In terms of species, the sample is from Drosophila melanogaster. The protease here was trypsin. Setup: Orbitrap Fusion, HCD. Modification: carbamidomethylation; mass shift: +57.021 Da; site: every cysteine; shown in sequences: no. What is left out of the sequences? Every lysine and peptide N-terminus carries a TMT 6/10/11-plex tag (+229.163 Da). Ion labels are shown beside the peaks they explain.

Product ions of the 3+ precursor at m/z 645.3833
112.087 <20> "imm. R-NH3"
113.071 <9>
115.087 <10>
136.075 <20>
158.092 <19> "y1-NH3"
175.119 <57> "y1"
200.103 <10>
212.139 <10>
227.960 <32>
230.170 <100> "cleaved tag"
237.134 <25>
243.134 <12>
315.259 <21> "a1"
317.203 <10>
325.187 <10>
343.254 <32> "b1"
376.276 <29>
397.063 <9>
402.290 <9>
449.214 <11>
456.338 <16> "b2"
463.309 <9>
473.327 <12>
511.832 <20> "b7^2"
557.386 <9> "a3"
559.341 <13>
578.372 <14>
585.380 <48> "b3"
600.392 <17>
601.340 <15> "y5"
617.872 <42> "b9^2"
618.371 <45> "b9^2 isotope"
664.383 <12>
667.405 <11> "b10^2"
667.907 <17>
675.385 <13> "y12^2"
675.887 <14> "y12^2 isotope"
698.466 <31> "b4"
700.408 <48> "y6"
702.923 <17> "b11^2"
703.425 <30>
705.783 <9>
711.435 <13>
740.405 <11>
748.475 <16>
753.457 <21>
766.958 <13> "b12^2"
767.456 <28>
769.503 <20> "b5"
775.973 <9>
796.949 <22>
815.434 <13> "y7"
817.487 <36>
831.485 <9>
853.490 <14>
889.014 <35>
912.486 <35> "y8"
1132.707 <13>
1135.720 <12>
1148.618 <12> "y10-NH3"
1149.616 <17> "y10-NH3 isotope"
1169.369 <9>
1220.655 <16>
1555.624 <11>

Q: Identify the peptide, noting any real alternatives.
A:
  LLELAPRPDVAQQVR 0.99